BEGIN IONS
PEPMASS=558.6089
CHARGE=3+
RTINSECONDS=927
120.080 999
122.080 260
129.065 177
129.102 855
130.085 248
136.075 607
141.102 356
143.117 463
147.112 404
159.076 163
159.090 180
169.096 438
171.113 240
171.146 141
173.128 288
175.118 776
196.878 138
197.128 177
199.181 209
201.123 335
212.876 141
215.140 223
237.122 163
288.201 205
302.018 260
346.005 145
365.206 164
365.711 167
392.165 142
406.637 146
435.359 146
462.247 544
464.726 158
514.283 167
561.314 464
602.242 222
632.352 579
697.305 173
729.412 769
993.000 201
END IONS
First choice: AGDKDDITEPAVCALR
Estimated confidence: 99%
Competing matches: none in contention
Modifications: none | Molecular formula: C69H116N20O26S | Theoretical neutral mass: 1672.8090 Da | Precursor error: -2.5 ppm | Explained intensity: 32% | Backbone bonds with an ion: 8 of 15 | Source protein: Junction plakoglobin (Jup, Q02257) | Location: 445-460 | Taxon: Mus musculus | Precursor neutral mass: 1672.805 Da | Order not shown by the fragments: A1-G2, D3-D6, I7-E9, C13-A14
Fragment matches: 175.118 is y1, 729.412 is y7, 632.352 is y6, 462.247 is y4, 561.314 is y5, 602.242 is b6, 288.201 is y2, 129.065 is b2, 697.305 is b7-H2O, 365.206 is y7²⁺

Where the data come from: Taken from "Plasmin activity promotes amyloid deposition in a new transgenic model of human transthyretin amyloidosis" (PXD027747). Origin (species): Mus musculus. The protein sample was treated with trypsin for digestion. Instrument: Q Exactive; fragmentation: HCD.